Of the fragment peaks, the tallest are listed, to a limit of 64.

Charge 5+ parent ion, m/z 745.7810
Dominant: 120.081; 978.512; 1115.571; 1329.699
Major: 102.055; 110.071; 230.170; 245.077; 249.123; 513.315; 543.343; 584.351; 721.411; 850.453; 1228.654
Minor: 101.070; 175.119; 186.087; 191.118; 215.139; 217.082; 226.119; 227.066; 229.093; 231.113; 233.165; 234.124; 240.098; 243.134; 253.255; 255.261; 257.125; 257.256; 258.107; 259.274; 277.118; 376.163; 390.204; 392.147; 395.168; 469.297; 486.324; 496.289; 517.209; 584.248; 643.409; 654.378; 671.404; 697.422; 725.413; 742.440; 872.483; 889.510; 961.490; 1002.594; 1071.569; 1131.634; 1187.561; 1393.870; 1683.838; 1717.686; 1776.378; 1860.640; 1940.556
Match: QK[TMT6plex]GQAFLEFEDEQAANNFVTLHQEHAPQIR
Chance of being right: 99%
Formula: C162[13C]4H251N46[15N]O51; Matched intensity: 85%; Backbone bonds with an ion: 16 of 29; From protein: Polypyrimidine tract-binding protein 1 (MGAL_10B090586, A0A8B6BKT4); Species: Mytilus galloprovincialis; Precursor neutral mass: 3723.869 Da; Residues the ladder does not order: Q1-K2, F9-V19, P27-I29
Ion assignments:
120.081: immonium F
1329.699: y11
1115.571: y9
978.512: y8
513.315: y4
1228.654: y10
721.411: y6
584.351: y5
850.453: y7
110.071: immonium H
230.170: cleaved tag
245.077: ED internal
102.055: immonium E
543.343: b3
249.123: EF-CO internal
742.440: b5
725.413: b5-NH3
101.070: a1
671.404: b4
277.118: EF internal
186.087: GQ internal
872.483: b6-NH3
1131.634: b8
243.134: LE internal
486.324: b2
392.147: FED internal
1002.594: b7
229.093: NN internal
175.119: y1
654.378: b4-NH3
496.289: y4-NH3
226.119: PQ internal
889.510: b6
469.297: b2-NH3
257.125: GQA internal
240.098: EQ-H2O internal
376.163: NNF internal
217.082: ED-CO internal
215.139: TL internal
390.204: FLE internal
227.066: ED-H2O internal
643.409: a4
258.107: EQ internal
395.168: HQE internal

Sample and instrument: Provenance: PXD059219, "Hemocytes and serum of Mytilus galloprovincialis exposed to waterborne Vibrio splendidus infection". The material is from Mytilus galloprovincialis. Hemolymph pools centrifuged into hemocytes and serum; urea/thiourea/CHAPS lysis, acetone precipitation, TCEP/IAA, trypsin digestion; TMT-10plex labelling (5 control, 5 infected), high-pH reversed-phase fractionation into 8 fractions; nanoLC-MS/MS on LTQ-Orbitrap Elite. Experimental condition: run type: fraction series; material: hemocytes; tmt mix: 5 control and 5 Vibrio splendidus infected pools; fraction: high pH fraction 4. Cleaved with trypsin. These spectra were measured on LTQ Orbitrap Elite.